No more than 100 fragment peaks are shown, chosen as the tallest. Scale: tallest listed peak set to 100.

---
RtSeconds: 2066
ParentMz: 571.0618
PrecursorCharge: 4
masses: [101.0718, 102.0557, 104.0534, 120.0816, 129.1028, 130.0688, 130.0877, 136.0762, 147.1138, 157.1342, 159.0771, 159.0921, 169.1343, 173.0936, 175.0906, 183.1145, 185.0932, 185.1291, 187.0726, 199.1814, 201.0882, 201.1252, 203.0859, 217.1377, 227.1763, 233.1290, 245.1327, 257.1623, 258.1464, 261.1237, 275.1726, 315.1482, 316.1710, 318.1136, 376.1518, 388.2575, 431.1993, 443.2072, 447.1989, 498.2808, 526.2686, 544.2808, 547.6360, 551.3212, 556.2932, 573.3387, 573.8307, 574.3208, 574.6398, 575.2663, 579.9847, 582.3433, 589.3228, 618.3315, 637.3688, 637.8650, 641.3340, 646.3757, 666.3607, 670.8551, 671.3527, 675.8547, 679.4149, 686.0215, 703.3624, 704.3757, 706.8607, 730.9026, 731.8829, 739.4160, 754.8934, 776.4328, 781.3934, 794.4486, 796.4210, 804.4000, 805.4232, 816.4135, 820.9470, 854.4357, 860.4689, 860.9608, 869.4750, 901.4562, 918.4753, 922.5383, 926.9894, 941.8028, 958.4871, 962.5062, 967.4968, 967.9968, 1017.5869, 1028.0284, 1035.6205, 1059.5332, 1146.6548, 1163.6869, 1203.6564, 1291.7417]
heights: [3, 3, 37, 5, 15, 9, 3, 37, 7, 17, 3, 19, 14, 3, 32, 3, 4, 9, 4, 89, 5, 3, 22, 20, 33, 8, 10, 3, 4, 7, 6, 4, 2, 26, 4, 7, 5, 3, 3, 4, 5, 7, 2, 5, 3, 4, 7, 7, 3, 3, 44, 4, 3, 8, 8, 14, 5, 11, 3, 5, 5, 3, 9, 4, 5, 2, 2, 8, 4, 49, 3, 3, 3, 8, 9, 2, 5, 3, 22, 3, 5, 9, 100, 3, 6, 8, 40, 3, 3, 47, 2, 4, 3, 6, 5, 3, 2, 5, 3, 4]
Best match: LLMADPYWQQLKDKYLQK
Confidence: 0.99
Modified residues: none; Calculated monoisotopic mass: 2280.1977 Da; Bond coverage: 16 of 17; Protein: Amino acid ABC transporter, periplasmic amino acid-binding protein (DVU_0386, Q72F29); Residues: 231-248; Taxon: Nitratidesulfovibrio vulgaris; Precursor neutral mass: 2280.218 Da; Residues whose order the peaks leave open: none
Fragment ions: {"101.0718": "imm Q", "104.0534": "imm M", "129.1028": "y1-H2O+", "130.0877": "y1-NH3+", "136.0762": "imm Y", "147.1138": "y1+", "159.0771": "int. AD-CO", "159.0921": "imm W", "175.0906": "int. MA-CO", "187.0726": "int. AD", "199.1814": "a2+", "203.0859": "int. MA", "217.1377": "int. LM-CO", "227.1763": "b2+", "233.1290": "int. PY-CO", "245.1327": "int. LM", "257.1623": "y2-H2O+", "258.1464": "y2-NH3+", "261.1237": "int. PY", "275.1726": "y2+", "315.1482": "int. WQ", "316.1710": "int. LMA", "318.1136": "int. MAD", "376.1518": "int. DPY", "388.2575": "y3+", "431.1993": "int. LMAD", "443.2072": "int. WQQ", "526.2686": "b5-H2O+", "544.2808": "b5+", "547.6360": "y12+++", "551.3212": "y4+", "556.2932": "int. WQQL", "573.3387": "y9-H2O++", "573.8307": "y9-NH3++", "575.2663": "int. PYWQ", "579.9847": "y13+++", "582.3433": "y9++", "618.3315": "y14+++", "637.3688": "y10-H2O++", "637.8650": "y10-NH3++", "641.3340": "b6+", "646.3757": "y10++", "679.4149": "y5+", "730.9026": "y11-NH3++", "739.4160": "y11++", "776.4328": "y6-H2O+", "794.4486": "y6+", "804.4000": "b7+", "816.4135": "int. PYWQQL", "820.9470": "y12++", "860.4689": "y13-H2O++", "860.9608": "y13-NH3++", "869.4750": "y13++", "918.4753": "y14-NH3++", "922.5383": "y7+", "926.9894": "y14++", "962.5062": "y15++", "1028.0284": "y16++", "1035.6205": "y8+", "1059.5332": "b17-NH3++", "1146.6548": "y9-NH3+", "1163.6869": "y9+", "1291.7417": "y10+"}

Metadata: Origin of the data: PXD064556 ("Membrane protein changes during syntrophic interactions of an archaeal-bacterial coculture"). Species listed for the study: Nitratidesulfovibrio vulgaris str. Hildenborough and Methanococcus maripaludis S2. Digestion enzyme: trypsin. Which instrument and fragmentation? Orbitrap Exploris 480 and HCD.